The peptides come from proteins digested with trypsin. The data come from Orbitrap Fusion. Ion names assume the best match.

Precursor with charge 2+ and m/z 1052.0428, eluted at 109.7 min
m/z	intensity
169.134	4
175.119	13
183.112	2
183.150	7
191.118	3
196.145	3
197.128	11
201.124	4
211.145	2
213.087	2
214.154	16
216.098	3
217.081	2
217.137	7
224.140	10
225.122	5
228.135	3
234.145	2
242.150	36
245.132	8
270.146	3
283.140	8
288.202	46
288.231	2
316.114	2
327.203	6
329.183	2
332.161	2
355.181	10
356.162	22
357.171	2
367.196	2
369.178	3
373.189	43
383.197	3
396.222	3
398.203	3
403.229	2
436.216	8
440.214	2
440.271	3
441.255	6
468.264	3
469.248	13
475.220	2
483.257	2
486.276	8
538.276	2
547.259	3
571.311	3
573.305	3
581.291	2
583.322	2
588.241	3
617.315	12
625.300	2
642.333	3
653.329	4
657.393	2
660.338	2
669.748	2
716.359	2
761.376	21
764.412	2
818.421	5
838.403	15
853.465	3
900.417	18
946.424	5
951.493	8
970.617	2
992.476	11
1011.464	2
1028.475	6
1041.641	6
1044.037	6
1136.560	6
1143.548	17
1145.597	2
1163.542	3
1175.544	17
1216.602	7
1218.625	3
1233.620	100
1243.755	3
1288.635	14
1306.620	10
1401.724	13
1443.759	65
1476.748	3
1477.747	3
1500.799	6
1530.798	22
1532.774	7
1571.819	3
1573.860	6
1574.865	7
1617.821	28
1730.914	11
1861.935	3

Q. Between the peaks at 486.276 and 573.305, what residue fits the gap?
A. The observed gap, 87.029, agrees with the residue mass of serine (S), 87.032.

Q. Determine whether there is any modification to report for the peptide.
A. No modification to report.

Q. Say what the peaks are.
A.
- y1, 175.119
- y2, 288.202
- y3, 403.229
- y5, 653.329
- y7, 838.403
- y8, 951.493
- y10, 1136.560
- y11, 1233.620
- y11++, 617.315
- y13, 1443.759
- y14, 1530.798
- y15, 1617.821
- y16, 1730.914
- y17, 1861.935
- b2, 242.150
- b3, 373.189
- b4, 486.276
- b5, 573.305
- b6, 660.338
- y11-NH3, 1216.602
- b2-H2O, 224.140
- b2-NH3, 225.122
- b3-H2O, 355.181
- b3-NH3, 356.162
- b4-H2O, 468.264
- b4-NH3, 469.248
- b6-H2O, 642.333
- a2, 214.154
- LS-H2O internal, 183.112
- PI-CO internal, 183.150
- LS internal, 201.124
- PI internal, 211.145
- QS internal, 216.098
- LM-CO internal, 217.137
- LM internal, 245.132
- PGQ internal, 283.140
- MLS internal, 332.161
- IPGQ internal, 396.222

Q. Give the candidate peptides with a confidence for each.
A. QLMLSSPIPGQIGQSYDLR (very strong)

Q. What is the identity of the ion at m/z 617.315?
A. At m/z 617.315 the ion is y11++, which denotes the last 11 residues (PGQIGQSYDLR), charge 2+.

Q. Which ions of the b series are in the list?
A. b2, b3, b4, b5 and b6.

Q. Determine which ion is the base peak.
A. m/z 1233.620 = y11; the last 11 residues (PGQIGQSYDLR), charge 1+.

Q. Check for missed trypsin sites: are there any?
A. None.